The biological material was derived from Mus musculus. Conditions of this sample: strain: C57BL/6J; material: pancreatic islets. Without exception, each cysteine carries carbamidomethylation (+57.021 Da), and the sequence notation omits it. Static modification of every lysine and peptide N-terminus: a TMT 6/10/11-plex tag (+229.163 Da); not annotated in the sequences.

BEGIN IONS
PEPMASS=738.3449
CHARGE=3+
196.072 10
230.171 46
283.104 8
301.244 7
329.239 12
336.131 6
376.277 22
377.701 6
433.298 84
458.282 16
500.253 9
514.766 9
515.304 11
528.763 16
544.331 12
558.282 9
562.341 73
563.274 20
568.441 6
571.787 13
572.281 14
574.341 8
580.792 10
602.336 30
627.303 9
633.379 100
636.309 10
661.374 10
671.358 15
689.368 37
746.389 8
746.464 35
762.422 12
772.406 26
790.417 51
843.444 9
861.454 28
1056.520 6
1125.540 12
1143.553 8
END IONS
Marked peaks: [(376.277, "y1"), (433.298, "y2"), (562.341, "y3"), (633.379, "y4"), (746.464, "y5"), (329.239, "b1"), (458.282, "b2"), (515.304, "b3"), (602.336, "b4"), (689.368, "b5"), (790.417, "b6"), (861.454, "b7"), (544.331, "y3-H2O"), (671.358, "b5-H2O"), (772.406, "b6-H2O"), (843.444, "b7-H2O"), (301.244, "a1"), (574.341, "a4"), (661.374, "a5"), (762.422, "a6"), (230.171, "cleaved tag")]
Putative peptide: VEGSSTASS(ph)GS(ph)QLAEGK, 40% / VEGSSTAS(ph)S(ph)GSQLAEGK, 30% / VEGSSTAS(ph)SGS(ph)QLAEGK, 25%
The doubt is over which residue is modified.
Neutral mass: 2212.013 Da